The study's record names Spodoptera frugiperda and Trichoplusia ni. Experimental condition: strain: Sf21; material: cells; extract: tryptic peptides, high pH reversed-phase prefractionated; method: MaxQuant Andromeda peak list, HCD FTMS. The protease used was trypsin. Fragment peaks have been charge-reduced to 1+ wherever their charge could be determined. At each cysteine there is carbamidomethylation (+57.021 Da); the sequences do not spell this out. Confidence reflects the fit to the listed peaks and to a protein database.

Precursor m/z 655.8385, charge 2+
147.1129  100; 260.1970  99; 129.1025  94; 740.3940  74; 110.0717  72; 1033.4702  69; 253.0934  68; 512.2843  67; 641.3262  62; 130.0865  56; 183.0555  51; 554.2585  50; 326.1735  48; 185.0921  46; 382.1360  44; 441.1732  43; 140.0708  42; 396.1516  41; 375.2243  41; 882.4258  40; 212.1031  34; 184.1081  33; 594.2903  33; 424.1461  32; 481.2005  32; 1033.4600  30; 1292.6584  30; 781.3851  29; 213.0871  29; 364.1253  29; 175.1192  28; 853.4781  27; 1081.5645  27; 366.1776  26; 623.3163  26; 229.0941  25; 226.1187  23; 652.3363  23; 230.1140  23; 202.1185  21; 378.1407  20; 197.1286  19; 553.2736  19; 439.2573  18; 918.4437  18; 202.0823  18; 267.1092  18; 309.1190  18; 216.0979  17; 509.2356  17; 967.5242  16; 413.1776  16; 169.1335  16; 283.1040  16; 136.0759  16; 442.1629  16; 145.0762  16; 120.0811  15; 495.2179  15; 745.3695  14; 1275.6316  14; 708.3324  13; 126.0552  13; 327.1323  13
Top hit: QTNNLVEHDLK, probability 0.99
Mods: none
Molecular formula: C55H91N17O20
Calculated monoisotopic mass: 1309.6626 Da
Error: -0.1 ppm
Order taken from the database: Q1-T2
Assigned peaks: 147.1129 -> y1; 260.1970 -> y2; 129.1025 -> y1-H2O; 740.3940 -> y6; 110.0717 -> immonium H; 1033.4702 -> b9-H2O; 253.0934 -> internal-HD; 512.2843 -> y4; 641.3262 -> y5; 130.0865 -> y1-NH3; 554.2585 -> b5-NH3; 382.1360 -> internal-EHD; 441.1732 -> b4-NH3; 375.2243 -> y3; 212.1031 -> b2-H2O; 781.3851 -> b7-H2O; 213.0871 -> b2-NH3; 364.1253 -> internal-EHD-H2O; 853.4781 -> y7; 1081.5645 -> y9; 366.1776 -> internal-VEH; 623.3163 -> y5-H2O; 229.0941 -> internal-NN; 652.3363 -> b6-H2O; 230.1140 -> b2; 202.1185 -> a2; 553.2736 -> b5-H2O; 918.4437 -> b8-H2O; 267.1092 -> internal-EH; 216.0979 -> internal-TN; 967.5242 -> y8; 495.2179 -> internal-EHDL; 327.1323 -> b3-NH3